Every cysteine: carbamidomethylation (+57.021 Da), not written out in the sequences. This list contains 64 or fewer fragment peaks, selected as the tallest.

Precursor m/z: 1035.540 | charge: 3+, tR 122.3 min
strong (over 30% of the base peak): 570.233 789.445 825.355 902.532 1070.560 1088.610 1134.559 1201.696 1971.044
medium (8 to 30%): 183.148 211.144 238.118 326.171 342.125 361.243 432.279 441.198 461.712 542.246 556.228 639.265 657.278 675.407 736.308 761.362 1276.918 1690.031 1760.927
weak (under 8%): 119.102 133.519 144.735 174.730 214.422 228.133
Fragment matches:
mz,ion
361.243,y3 +TLK
432.279,y4 +A
675.407,y7 +SGV
789.445,y8 +N
902.532,y9 +I
1088.610,y10 +W
1201.696,y11 +L
1760.927,y16
1971.044,y18 +PI
342.125,b3 +GHM(ox)
441.198,b4 +V
570.233,b5 +E
825.355,b8 +PSA
461.712,b9^2+ +P
1134.559,b11 +LV
736.308,b7-H2O
761.362,b8-CH4SO
1070.560,b11-CH4SO
183.148,internal-PL-CO
211.144,internal-PL
228.133,internal-IN
326.171,internal-VEP
556.228,internal-PIDDD
Rank 1: GHM(ox)VEPSAPLVPIDDDTLLWINSGVATLK (near certain, 99%)
Mods: oxidation on M3; Monoisotopic mass: 3103.5900 Da; Backbone bonds with an ion: 14 of 28; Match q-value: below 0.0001; Protein: Alanine--tRNA ligase (alaS, P67010); Species: Staphylococcus aureus; Measured neutral mass: 3103.598 Da; Order taken from the database: G1-M3, P6-A8, L10-V11, P12-I13, D14-L18, S23-V25, T27-K29

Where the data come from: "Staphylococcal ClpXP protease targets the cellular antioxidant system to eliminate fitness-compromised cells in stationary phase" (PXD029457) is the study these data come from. Sample species: Staphylococcus aureus. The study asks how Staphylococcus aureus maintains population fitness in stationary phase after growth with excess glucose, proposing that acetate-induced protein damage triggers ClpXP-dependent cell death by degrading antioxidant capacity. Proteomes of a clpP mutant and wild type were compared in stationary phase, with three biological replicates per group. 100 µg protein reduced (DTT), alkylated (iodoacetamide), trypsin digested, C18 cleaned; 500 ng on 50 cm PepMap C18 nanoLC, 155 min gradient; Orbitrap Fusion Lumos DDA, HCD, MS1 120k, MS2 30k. The protease used was trypsin. Run on Orbitrap Fusion Lumos.